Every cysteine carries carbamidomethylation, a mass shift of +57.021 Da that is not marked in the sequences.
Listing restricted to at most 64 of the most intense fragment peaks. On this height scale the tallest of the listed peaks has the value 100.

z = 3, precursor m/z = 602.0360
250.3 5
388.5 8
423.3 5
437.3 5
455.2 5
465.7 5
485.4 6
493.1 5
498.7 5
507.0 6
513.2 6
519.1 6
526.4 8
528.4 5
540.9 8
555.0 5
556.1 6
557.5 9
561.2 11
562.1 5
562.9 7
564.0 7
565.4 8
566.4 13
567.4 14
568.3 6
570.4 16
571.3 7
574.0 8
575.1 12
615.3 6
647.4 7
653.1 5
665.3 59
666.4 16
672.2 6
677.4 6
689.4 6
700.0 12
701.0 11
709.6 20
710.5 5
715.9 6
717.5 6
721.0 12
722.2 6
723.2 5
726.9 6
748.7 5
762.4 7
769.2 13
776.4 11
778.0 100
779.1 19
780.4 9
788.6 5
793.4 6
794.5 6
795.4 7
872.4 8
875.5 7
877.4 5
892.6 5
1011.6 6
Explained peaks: 455.2 y4, 665.3 y6, 793.4 y7, 653.1 y11++, 709.6 y12++, 778.0 y13++, 250.3 b2, 615.3 b5, 762.4 b6, 875.5 b7, 1011.6 b8, 570.4 b9++, 437.3 y4-H2O, 647.4 y6-H2O, 776.4 y7-NH3, 769.2 y13-H2O++, 666.4 y6 isotope
Call: LK[Label:13C(6)15N(2)]HLDFLK[Label:13C(6)15N(2)]QPLATQK[Label:13C(6)15N(2)] 99%
Mods: a heavy SILAC label on K2, a heavy SILAC label on K8 and a heavy SILAC label on K15
Elemental formula: C65[13C]18H138N16[15N]6O21
Calculated monoisotopic mass: 1803.0833 Da
Precursor mass error: +1.6 ppm
Matched intensity: 46%
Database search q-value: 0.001
Protein match: Microtubule-associated protein 1B (MAP1B, P46821)

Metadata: The biological source of the sample is Homo sapiens. SILAC-labelled (light/medium/heavy) RPE-1 cells lysed in NP40 buffer; GFP nanotrap immunoisolation; pooled beads eluted in LDS buffer; SDS-PAGE separation; LC-MS/MS on LTQ Orbitrap Velos. Enzymatic digestion was performed using trypsin. The instrument was LTQ Orbitrap Velos, and the fragmentation method was CID. Expect fragment mass errors of up to 0.5 m/z.